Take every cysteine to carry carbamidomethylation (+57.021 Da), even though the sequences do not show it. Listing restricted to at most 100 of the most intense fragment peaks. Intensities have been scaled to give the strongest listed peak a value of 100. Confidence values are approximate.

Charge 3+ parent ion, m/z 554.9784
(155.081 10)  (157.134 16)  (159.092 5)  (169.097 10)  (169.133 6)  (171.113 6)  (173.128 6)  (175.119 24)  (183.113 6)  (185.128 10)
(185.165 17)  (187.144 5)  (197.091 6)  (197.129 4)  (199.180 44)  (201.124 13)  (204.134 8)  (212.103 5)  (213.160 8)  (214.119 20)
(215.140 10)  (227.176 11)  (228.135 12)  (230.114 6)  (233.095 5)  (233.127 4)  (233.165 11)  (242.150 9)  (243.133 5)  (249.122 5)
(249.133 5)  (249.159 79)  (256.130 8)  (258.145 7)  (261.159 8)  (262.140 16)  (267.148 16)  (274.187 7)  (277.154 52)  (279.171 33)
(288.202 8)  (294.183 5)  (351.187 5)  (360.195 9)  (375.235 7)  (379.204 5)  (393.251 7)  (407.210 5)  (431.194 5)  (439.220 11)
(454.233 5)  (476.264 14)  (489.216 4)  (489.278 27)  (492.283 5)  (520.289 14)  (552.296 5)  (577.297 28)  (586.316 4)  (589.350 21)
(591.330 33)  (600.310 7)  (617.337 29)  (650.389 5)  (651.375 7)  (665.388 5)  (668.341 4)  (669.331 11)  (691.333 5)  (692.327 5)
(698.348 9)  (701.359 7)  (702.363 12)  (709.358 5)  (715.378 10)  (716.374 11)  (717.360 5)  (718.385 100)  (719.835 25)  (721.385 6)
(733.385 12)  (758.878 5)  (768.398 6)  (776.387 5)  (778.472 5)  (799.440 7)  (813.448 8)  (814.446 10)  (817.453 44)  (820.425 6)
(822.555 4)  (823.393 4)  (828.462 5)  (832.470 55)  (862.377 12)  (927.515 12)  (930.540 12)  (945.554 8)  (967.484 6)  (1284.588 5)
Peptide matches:
1) VNLTGTFLVTQNSLR - 99%
Precursor mass error: +2.0 ppm; Explained intensity: 26%; Cleavages seen: 10 of 14; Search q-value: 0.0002; Protein match: 3-oxoacyl-[acyl-carrier-protein] reductase FabG (fabG, O67610); Location: 115-129; Order not fixed by the main ion series: V1-N2, L3-T6
Assignments:
718.385: y6
817.453: y7
617.337: y5
489.278: y4
175.119: y1
214.119: b2
733.385: b7
930.540: y8
715.378: b7-H2O
288.202: y2
799.440: y7-H2O
701.359: y6-NH3
600.310: y5-NH3
375.235: y3
197.091: b2-NH3
351.187: y6-NH3(2+)
828.462: b8-H2O
586.316: b6
Looks chimeric with: YLLQALMTR, 2+, precursor 554.81. Ions: b2 277.154, y3 407.210, y4 520.289, y5 591.330, y7 832.470, y8 945.554

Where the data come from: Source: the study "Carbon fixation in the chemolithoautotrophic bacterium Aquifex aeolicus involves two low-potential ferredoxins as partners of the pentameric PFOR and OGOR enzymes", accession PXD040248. This one is from Aquifex aeolicus. Sample details: strain: VF5; material: cells; medium: SME mineral medium with thiosulfate under H2/CO2; time: late exponential phase; extract: total protein extract (5% SDS), S-Trap digestion. The proteins had been digested by trypsin. Tandem mass spectra were obtained on Q Exactive by means of HCD fragmentation.